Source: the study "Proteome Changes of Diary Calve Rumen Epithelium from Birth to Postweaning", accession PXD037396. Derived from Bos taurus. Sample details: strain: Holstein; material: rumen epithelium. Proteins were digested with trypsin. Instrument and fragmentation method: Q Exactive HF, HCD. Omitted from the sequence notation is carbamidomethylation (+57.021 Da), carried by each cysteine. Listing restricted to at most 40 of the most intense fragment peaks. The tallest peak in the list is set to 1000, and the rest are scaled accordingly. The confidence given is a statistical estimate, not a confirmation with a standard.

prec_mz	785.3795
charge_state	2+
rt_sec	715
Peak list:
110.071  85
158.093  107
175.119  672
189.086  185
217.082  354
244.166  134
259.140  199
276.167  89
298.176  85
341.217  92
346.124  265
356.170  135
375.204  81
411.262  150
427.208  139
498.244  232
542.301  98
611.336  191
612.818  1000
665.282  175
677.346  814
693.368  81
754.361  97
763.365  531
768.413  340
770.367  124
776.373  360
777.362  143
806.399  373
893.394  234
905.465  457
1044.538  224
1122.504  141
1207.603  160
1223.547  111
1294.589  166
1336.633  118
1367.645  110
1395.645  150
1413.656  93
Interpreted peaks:
612.818 y10++
175.119 y1
905.465 y8
806.399 y7
776.373 precursor-H2O++
217.082 b2
346.124 b3
893.394 b7
1044.538 y9-NH3
259.140 y2-NH3
189.086 a2
665.282 b5
1294.589 b11
1207.603 y10-NH3
1395.645 b12
1122.504 b9
1336.633 y11-NH3
1223.547 b10
1367.645 a12
158.093 y1-NH3
276.167 y2
Potential peptides:
1. SEEYRVETQTATR: 99%
Calculated mass: 1568.7431 Da | Explained intensity: 61% | Cleavages seen: 9 of 12 | Observed mass: 1568.744 Da